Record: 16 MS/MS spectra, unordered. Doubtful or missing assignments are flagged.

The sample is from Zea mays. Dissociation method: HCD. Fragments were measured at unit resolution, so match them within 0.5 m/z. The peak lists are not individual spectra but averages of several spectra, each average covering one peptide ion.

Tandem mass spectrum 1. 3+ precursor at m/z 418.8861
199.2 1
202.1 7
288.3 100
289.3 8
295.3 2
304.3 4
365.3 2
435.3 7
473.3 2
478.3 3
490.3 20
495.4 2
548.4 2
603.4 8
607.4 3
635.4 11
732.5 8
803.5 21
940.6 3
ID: SNLHAEISDLR (prob. 0.99)
Mods: none; Share of listed intensity explained: 88%; Order taken from the database: S1-N2, S8-D9, L10-R11
Annotation: 288.3 y2, 490.3 y4, 603.4 y5, 732.5 y6, 803.5 y7, 940.6 y8, 202.1 b2, 435.3 b4-NH3, 635.4 b6-NH3, 495.4 a5

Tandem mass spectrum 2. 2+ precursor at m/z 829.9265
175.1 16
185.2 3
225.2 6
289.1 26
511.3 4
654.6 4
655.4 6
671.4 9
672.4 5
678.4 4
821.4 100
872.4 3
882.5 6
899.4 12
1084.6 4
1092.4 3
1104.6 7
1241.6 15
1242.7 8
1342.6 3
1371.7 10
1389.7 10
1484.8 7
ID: RLSSINVENVEENR (prob. 0.90)
Mods: none; Share of listed intensity explained: 45%; Taxon: Zea mays; Order taken from the database: R1-L2, S3-N6, V7-E8, N9-E11
Annotation: 175.1 y1, 289.1 y2, 1389.7 y12, 671.4 b6, 899.4 b8, 1241.6 b11, 872.4 y7-NH3, 1371.7 y12-H2O, 882.5 b8-NH3, 1342.6 a12, 672.4 b6+i, 1242.7 b11+i

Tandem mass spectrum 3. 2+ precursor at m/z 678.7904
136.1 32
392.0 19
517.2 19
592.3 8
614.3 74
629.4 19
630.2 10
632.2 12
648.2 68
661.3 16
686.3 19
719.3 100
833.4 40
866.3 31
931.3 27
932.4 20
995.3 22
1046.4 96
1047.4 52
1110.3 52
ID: VFDEM[+15.9949]AGEGTER (prob. 0.99)
Mods: oxidation on M5; Share of listed intensity explained: 40%; Order taken from the database: G7-R12
Annotation: 648.2 y6, 719.3 y7, 866.3 y8, 995.3 y9, 1110.3 y10, 629.4 y11²⁺

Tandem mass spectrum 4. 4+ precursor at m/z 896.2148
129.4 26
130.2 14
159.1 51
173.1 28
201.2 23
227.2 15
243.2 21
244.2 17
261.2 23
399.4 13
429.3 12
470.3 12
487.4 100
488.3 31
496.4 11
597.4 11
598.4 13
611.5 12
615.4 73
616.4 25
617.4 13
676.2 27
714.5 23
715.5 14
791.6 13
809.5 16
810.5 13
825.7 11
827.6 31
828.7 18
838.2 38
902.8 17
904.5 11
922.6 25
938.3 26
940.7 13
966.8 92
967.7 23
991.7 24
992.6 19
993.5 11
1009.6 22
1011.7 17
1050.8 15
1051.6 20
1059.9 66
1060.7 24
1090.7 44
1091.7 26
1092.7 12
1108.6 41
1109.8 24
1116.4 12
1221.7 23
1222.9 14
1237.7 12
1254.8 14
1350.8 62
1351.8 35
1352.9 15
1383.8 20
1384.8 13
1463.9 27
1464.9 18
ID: SIVVGDHTLSVLEIWGAEYQ[+0.9840]EQDALLVKPENK (prob. 0.80) or SIVVGDHTLSVLEIWGAEYQEQ[+0.9840]DALLVKPENK (prob. 0.20)
Annotation (first sequence): 261.2 y2, 487.4 y4, 615.4 y5, 714.5 y6, 827.6 y7, 940.7 y8, 1011.7 y9, 1254.8 y11, 1383.8 y12, 966.8 y17²⁺, 1059.9 y18²⁺, 201.2 b2, 399.4 b4, 809.5 b8, 922.6 b9, 1009.6 b10, 1108.6 b11, 1221.7 b12, 611.5 b12²⁺, 1350.8 b13, 676.2 b13²⁺, 1463.9 b14, 243.2 y2-H2O, 470.3 y4-NH3, 597.4 y5-H2O, 598.4 y5-NH3, 791.6 b8-H2O, 904.5 b9-H2O, 1090.7 b11-H2O, 173.1 a2, 825.7 b15²⁺ or y21³⁺, 1237.7 y21²⁺ or y11-NH3, 159.1 immonium W, 488.3 y4+i, 616.4 y5+i, 715.5 y6+i, 828.7 y7+i, 1091.7 b11-H2O+i, 1109.8 b11+i, 1222.9 b12+i, 1351.8 b13+i, 1384.8 y12+i, 1464.9 b14+i

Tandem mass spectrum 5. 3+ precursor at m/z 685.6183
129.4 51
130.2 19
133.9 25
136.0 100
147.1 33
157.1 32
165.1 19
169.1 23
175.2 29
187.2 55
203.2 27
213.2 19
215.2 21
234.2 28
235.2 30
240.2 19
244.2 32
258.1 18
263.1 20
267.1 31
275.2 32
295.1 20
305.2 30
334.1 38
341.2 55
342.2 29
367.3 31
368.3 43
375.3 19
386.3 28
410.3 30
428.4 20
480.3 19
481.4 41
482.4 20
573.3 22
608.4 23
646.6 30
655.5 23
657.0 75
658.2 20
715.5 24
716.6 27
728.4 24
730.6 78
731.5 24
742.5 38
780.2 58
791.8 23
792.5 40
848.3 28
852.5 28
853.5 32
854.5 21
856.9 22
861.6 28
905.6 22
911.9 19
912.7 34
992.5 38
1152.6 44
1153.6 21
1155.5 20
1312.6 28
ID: SDMYVFC[+57.0215]C[+57.0215]SYSHNVASK (prob. 0.99)
Mods: carbamidomethylation on C7 and carbamidomethylation on C8; Share of listed intensity explained: 40%; Order taken from the database: S1-D2, H12-V14
Annotation: 147.1 y1, 234.2 y2, 305.2 y3, 655.5 y6, 742.5 y7, 905.6 y8, 992.5 y9, 1152.6 y10, 1312.6 y11, 730.6 y12²⁺, 780.2 y13²⁺, 861.6 y14²⁺, 203.2 b2, 334.1 b3, 386.3 y4-H2O, 852.5 y14-H2O²⁺, 175.2 a2, 657.0 y11²⁺ or y16³⁺, 136.0 immonium Y, 1153.6 y10+i

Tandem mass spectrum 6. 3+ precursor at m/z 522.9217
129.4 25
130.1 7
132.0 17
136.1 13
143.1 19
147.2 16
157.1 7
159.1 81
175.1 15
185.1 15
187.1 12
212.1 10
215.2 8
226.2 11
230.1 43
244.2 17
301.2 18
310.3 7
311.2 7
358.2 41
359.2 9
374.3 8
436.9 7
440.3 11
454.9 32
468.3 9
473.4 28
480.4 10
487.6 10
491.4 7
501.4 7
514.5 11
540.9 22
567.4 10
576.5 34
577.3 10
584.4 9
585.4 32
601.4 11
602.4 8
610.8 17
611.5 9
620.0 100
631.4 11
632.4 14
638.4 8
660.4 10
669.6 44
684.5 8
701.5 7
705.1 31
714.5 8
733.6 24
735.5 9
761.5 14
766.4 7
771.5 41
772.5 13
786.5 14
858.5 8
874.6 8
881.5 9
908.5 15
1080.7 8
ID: TGAVSAGDHGLQN[+0.9840]GGPK (prob. 0.99)
Mods: deamidation on N13; Share of listed intensity explained: 61%; Order taken from the database: G7-D8
Annotation: 147.2 y1, 244.2 y2, 301.2 y3, 358.2 y4, 473.4 y5, 601.4 y6, 714.5 y7, 771.5 y8, 908.5 y9, 454.9 y9²⁺, 1080.7 y11, 540.9 y11²⁺, 576.5 y12²⁺, 620.0 y13²⁺, 669.6 y14²⁺, 705.1 y15²⁺, 733.6 y16²⁺, 159.1 b2, 230.1 b3, 226.2 y2-H2O, 567.4 y12-H2O²⁺, 660.4 y14-H2O²⁺, 212.1 b3-H2O, 359.2 y4+i, 772.5 y8+i

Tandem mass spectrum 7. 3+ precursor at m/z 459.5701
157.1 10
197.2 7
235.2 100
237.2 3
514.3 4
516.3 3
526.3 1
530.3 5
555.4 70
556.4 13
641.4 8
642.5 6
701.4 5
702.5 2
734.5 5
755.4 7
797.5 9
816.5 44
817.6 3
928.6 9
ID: SVDFLPYGSHVR (prob. 0.60)
Annotation: 555.4 y5, 928.6 y8, 157.1 y1-H2O, 701.4 y6-NH3, 797.5 y7-H2O, 641.4 b6-H2O, 556.4 y5+i, 702.5 y6-NH3+i

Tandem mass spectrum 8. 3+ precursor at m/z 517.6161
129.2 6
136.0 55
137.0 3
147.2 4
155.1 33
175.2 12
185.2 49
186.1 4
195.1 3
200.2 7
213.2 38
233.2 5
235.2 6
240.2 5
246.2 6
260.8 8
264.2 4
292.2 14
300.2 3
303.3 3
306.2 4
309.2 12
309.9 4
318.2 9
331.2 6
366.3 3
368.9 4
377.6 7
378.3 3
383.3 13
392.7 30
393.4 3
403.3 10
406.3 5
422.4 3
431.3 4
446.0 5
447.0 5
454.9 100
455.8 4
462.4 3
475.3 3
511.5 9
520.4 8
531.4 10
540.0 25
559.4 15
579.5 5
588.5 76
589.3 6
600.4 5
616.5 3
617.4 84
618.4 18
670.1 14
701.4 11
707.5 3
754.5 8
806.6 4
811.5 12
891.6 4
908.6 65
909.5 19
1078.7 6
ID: VLYPGLPGHPHHAR (prob. 0.99)
Mods: none; Share of listed intensity explained: 74%; Order taken from the database: V1-L2
Annotation: 175.2 y1, 246.2 y2, 383.3 y3, 520.4 y4, 260.8 y4²⁺, 617.4 y5, 309.2 y5²⁺, 754.5 y6, 811.5 y7, 406.3 y7²⁺, 908.6 y8, 454.9 y8²⁺, 511.5 y9²⁺, 1078.7 y10, 540.0 y10²⁺, 588.5 y11²⁺, 392.7 y11³⁺, 670.1 y12²⁺, 213.2 b2, 366.3 y3-NH3, 600.4 y5-NH3, 185.2 a2, 136.0 immonium Y, 618.4 y5+i, 909.5 y8+i

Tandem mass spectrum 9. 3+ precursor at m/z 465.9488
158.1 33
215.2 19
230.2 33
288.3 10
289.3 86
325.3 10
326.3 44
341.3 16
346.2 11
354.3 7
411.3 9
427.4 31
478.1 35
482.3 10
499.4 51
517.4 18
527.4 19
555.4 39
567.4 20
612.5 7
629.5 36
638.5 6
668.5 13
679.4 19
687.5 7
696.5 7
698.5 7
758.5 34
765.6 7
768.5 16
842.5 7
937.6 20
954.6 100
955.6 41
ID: VLTKPVEIQVGGR (prob. 0.90)
Mods: none; Share of listed intensity explained: 46%; Order taken from the database: V1-K4, P5-V6, I8-V10, G11-R13
Annotation: 289.3 y3, 629.5 y6, 758.5 y7, 954.6 y9, 478.1 y9²⁺, 638.5 b6, 215.2 y2-NH3, 612.5 y6-NH3, 937.6 y9-NH3, 955.6 y9+i

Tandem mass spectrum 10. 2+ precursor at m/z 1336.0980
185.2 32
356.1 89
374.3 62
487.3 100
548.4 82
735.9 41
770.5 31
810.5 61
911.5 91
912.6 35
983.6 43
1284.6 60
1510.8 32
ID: SNATLSTIN[+0.9840]EENIDDAATM[+15.9949]DSVASGK (prob. 0.45) or SNATLSTINEEN[+0.9840]IDDAATM[+15.9949]DSVASGK (prob. 0.10)
Annotation (first sequence): 548.4 y6, 810.5 y8, 911.5 y9, 1510.8 y15, 374.3 b4, 487.3 b5, 185.2 b2-NH3, 770.5 b8-H2O, 912.6 y9+i

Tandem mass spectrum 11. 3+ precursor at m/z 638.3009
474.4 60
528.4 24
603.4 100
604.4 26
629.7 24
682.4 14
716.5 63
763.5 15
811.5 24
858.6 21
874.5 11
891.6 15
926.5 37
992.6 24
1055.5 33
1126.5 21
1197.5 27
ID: SDAHLSAEDEAALEAEVR (prob. 0.90)
Mods: none; Share of listed intensity explained: 84%; Order taken from the database: S1-A7, A15-R18
Annotation: 474.4 y4, 603.4 y5, 716.5 y6, 858.6 y8, 682.4 b7, 811.5 b8, 926.5 b9, 1055.5 b10, 528.4 b10²⁺, 1126.5 b11, 1197.5 b12, 604.4 y5+i

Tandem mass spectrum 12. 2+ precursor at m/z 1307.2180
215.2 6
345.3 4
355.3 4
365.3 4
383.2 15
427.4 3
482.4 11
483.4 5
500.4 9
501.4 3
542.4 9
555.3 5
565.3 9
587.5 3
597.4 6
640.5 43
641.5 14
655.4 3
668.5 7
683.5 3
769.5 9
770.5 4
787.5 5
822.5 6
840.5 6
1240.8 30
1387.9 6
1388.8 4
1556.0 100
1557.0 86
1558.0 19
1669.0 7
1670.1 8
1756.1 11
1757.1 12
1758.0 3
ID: SVTLVDATASLPAFPAAVFDVPVLGR (prob. 0.90)
Mods: none; Share of listed intensity explained: 85%; Order taken from the database: S1-V5, D6-T8, P12-A13, P15-D20, V21-V23, L24-R26
Annotation: 345.3 y3, 640.5 y6, 1240.8 y12, 1387.9 y13, 1556.0 y15, 1669.0 y16, 1756.1 y17, 500.4 b5, 787.5 b8, 215.2 y2-NH3, 427.4 y4-NH3, 383.2 b4-H2O, 482.4 b5-H2O, 597.4 b6-H2O, 668.5 b7-H2O, 769.5 b8-H2O, 840.5 b9-H2O, 587.5 a6, 483.4 b5-H2O+i, 501.4 b5+i, 641.5 y6+i, 1388.8 y13+i, 1557.0 y15+i, 1670.1 y16+i, 1757.1 y17+i

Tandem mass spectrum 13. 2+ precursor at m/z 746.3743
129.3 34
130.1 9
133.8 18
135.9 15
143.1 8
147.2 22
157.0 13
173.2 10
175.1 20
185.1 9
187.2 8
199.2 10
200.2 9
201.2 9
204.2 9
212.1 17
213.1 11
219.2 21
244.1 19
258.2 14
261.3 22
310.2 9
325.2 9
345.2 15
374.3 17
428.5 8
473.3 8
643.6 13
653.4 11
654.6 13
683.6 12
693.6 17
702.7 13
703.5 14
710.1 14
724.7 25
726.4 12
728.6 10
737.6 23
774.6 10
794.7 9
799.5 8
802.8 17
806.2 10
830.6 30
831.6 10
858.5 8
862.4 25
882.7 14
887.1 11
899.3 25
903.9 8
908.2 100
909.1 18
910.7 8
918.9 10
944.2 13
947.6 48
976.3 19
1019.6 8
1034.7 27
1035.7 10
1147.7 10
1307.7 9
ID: SPC[+57.0215]LGFHGYVLGGK (prob. 0.99)
Mods: carbamidomethylation on C3; Share of listed intensity explained: 31%; Order taken from the database: S1-P2, G5-F6, G8-Y9
Annotation: 147.2 y1, 204.2 y2, 261.3 y3, 374.3 y4, 473.3 y5, 693.6 y7, 830.6 y8, 1034.7 y10, 1147.7 y11, 1307.7 y12, 654.6 y12²⁺, 185.1 b2, 345.2 b3, 799.5 b7, 1019.6 b9, 129.3 y1-H2O, 187.2 y2-NH3, 737.6 precursor-H2O²⁺, 831.6 y8+i, 1035.7 y10+i

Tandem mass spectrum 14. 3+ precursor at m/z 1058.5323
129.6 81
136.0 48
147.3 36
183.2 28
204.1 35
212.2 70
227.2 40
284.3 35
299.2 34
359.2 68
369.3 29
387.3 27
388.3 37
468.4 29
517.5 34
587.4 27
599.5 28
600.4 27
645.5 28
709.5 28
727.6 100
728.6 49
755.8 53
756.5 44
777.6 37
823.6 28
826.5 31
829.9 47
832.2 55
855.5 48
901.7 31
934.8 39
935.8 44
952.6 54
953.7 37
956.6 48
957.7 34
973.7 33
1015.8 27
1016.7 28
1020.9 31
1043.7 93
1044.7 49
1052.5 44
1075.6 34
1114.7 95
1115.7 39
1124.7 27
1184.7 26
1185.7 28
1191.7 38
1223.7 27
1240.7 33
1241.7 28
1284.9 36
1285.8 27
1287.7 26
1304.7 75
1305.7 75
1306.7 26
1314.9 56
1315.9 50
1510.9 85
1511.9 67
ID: TKPSNPFSM[+15.9949]GQIPN[+0.9840]FPEGLASTGAPIELQK (prob. 0.55) or TKPSN[+0.9840]PFSM[+15.9949]GQIPNFPEGLASTGAPIELQK (prob. 0.20) or TKPSNPFSM[+15.9949]GQ[+0.9840]IPNFPEGLASTGAPIELQK (prob. 0.10)
Annotation (first sequence): 147.3 y1, 388.3 y3, 517.5 y4, 727.6 y6, 855.5 y8, 956.6 y9, 1043.7 y10, 1114.7 y11, 1284.9 y13, 1510.9 y15, 829.9 y16²⁺, 935.8 y18²⁺, 1191.7 b11, 1304.7 b12, 709.5 y6-H2O, 587.4 b11-H2O²⁺, 1287.7 b12-NH3, 823.6 b15-H2O²⁺, 299.2 a3, 728.6 y6+i, 957.7 y9+i, 1044.7 y10+i, 1115.7 y11+i, 1285.8 y13+i, 1305.7 b12+i, 1511.9 y15+i

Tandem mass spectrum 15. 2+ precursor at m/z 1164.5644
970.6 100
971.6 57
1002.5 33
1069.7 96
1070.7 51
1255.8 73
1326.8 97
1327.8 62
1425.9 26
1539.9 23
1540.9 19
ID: SGGGGSSGGGGANVASVVTGSFFNGIK (prob. 0.60)
Annotation: 970.6 y9, 1069.7 y10, 1255.8 y12, 1326.8 y13, 1425.9 y14, 1539.9 y15, 1002.5 b14, 971.6 y9+i, 1070.7 y10+i, 1327.8 y13+i, 1540.9 y15+i

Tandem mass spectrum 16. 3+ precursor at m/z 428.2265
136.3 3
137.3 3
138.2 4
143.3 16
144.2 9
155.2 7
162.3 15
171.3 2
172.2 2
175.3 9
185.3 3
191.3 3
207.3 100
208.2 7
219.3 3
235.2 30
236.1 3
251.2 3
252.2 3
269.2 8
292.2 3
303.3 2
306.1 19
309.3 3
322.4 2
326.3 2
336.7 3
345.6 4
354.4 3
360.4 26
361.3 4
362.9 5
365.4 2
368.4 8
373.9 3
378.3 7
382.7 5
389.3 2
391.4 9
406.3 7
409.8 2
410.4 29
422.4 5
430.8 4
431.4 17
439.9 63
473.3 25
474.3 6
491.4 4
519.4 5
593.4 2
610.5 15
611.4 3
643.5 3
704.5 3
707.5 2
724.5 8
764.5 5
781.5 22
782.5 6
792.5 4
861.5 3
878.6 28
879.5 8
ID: SFAVPGNHLGQR (prob. 0.99)
Mods: none; Share of listed intensity explained: 62%; Order taken from the database: S1-F2, A3-V4
Annotation: 175.3 y1, 303.3 y2, 360.4 y3, 473.3 y4, 610.5 y5, 724.5 y6, 362.9 y6²⁺, 781.5 y7, 391.4 y7²⁺, 878.6 y8, 439.9 y8²⁺, 235.2 b2, 593.4 y5-NH3, 792.5 b8-H2O, 207.3 a2, 306.1 y5²⁺ or b3, 361.3 y3+i, 611.4 y5+i, 782.5 y7+i, 879.5 y8+i